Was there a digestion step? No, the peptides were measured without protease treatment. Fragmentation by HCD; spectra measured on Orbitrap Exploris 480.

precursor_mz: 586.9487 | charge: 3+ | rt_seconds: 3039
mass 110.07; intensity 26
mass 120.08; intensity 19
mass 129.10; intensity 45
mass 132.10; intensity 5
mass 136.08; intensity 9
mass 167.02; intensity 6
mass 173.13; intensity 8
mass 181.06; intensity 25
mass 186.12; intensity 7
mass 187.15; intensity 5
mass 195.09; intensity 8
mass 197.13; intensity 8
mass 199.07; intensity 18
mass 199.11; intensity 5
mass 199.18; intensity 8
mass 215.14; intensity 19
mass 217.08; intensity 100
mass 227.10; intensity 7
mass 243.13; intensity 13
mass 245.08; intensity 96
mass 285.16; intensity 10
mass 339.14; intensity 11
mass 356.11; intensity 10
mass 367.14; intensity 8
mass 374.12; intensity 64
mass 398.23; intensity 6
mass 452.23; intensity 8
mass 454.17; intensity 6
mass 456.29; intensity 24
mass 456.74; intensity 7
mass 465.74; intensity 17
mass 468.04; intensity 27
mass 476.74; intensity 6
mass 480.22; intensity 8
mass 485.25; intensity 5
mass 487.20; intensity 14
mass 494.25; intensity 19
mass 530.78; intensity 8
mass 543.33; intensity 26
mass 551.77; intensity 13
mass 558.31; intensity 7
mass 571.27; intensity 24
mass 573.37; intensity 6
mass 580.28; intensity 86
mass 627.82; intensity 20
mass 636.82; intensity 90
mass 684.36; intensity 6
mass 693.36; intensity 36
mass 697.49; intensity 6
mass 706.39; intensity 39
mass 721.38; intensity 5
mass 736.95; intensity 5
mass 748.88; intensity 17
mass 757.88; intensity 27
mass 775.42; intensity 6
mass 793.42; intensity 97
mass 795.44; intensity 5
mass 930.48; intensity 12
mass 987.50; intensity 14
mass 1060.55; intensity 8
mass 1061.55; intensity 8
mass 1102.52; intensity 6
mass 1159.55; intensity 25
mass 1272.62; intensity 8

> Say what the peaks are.
110.07 is H immonium; 132.10 is y1; 136.08 is Y immonium; 195.09 is int. GH; 215.14 is int. EL-CO; 217.08 is a2; 243.13 is int. EL; 245.08 is b2; 356.11 is b3-H2O; 367.14 is int. GDGH; 374.12 is b3; 456.29 is y4; 456.74 is y8-H2O(2+); 465.74 is y8(2+); 485.25 is y9-H2O(2+); 487.20 is b4; 494.25 is y9(2+); 543.33 is y5; 551.77 is y10(2+); 571.27 is y11-H2O(2+); 580.28 is y11(2+); 627.82 is y12-H2O(2+); 636.82 is y12(2+); 684.36 is y13-H2O(2+); 693.36 is y13(2+); 706.39 is y6; 748.88 is y14-H2O(2+); 757.88 is y14(2+); 793.42 is y7; 930.48 is y8; 987.50 is y9; 1102.52 is y10; 1159.55 is y11; 1272.62 is y12

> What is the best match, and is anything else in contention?
DEELLGDGHSYSPRAI
Probability: 99%

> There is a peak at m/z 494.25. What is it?
m/z 494.25 is labelled y9(2+), which refers to the last 9 residues (GHSYSPRAI), charge 2+.

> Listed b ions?
b2, b3 and b4.